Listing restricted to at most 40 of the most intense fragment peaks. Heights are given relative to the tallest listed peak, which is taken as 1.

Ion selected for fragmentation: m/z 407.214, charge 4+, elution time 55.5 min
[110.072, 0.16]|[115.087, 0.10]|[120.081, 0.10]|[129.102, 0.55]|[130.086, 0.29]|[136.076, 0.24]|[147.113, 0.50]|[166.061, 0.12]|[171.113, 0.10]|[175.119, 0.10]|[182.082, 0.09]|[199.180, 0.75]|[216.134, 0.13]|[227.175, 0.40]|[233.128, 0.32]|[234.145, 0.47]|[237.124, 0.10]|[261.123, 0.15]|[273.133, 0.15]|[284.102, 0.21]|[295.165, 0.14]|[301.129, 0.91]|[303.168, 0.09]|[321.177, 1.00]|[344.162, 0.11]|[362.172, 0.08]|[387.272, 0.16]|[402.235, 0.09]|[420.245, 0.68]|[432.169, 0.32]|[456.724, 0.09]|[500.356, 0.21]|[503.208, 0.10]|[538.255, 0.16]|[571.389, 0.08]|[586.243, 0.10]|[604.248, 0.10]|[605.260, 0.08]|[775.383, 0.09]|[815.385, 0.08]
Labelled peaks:
110.072	imm H
129.102	y1-H2O
130.086	y1-NH3
136.076	imm Y
147.113	y1
216.134	y2-H2O
233.128	internal-PY-CO
234.145	y2
261.123	internal-PY
273.133	a2
301.129	b2
303.168	y3-H2O
321.177	y3
344.162	internal-PYT-H2O
362.172	internal-PYT
402.235	y4-H2O
420.245	y4
432.169	b3
503.208	b4
538.255	b9-H2O(2+)
586.243	b5-H2O
Putative peptide: YHMATKPYTIVSSK - high
Order not fixed by the main ion series: Y1-H2, T5-I10

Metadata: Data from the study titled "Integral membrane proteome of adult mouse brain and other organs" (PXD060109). The sample was prepared from Mus musculus. Experimental condition: genotype: wild type; material: heart; extract: integral membrane fraction (carbonate-extracted); time: adult. Proteolysis: trypsin.